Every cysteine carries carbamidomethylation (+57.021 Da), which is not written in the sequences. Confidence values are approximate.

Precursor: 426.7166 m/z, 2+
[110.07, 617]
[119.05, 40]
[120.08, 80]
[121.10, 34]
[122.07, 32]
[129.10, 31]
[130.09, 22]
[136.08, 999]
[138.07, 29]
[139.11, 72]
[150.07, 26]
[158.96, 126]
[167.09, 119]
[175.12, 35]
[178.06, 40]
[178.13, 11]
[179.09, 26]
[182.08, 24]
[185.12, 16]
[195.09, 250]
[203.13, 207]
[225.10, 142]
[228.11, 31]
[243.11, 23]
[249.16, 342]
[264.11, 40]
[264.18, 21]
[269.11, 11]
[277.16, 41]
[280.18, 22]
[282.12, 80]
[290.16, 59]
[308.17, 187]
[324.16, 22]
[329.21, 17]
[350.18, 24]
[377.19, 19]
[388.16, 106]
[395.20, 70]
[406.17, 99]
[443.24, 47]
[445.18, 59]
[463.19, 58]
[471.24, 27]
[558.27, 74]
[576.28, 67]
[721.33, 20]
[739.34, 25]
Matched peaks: 182.08 y1 +Y, 269.11 y2 +S, 406.17 y3 +H, 463.19 y4 +G, 576.28 y5 +L, 739.34 y6 +Y, 277.16 b2 +LY, 388.16 y3-H2O, 445.18 y4-H2O, 558.27 y5-H2O, 721.33 y6-H2O, 249.16 a2, 167.09 int GH-CO, 195.09 int GH, 225.10 int HS, 264.11 int GHS-H2O, 282.12 int GHS, 308.17 int LGH, 395.20 int LGHS, 471.24 int YLGH, 110.07 imm(H), 136.08 imm(Y)
Possible identities:
1) LYLGHSY (prob. 99%)
Modified residues: none
Monoisotopic mass: 851.4178 Da
Explained intensity: 76%
Cleavages seen: 6 of 6
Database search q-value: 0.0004
Precursor neutral mass: 851.419 Da
Residues the ladder does not order: none

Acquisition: Derived from Rattus norvegicus. Recorded for this sample: method: nanoLC-MS/MS, data-dependent acquisition, label-free. Cleavage enzyme: trypsin.